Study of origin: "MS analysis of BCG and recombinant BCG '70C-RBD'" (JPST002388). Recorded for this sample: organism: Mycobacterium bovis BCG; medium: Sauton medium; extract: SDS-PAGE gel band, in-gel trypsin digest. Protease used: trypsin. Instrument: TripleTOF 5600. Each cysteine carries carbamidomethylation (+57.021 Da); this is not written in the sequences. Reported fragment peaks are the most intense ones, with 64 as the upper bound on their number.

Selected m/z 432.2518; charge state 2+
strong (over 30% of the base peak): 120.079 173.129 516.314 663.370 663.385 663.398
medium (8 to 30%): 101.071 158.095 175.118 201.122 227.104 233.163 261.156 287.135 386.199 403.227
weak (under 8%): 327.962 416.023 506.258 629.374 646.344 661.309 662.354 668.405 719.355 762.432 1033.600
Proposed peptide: TVFLVER
Conf.: high, 98%
Elemental formula: C40H66N10O11
Calculated monoisotopic mass: 862.4913 Da
Cleavages seen: 4 of 6
Neutral mass: 862.489 Da
Residues the ladder does not order: T1-V2, V5-E6
Labelled peaks:
120.079: Imm-F
158.095: y1-17
173.129: a2
175.118: y1
201.122: b2
233.163: FL-28 internal
261.156: FL internal
287.135: y2-17
386.199: y3-17
403.227: y3
516.314: y4
646.344: y5-17
663.385: y5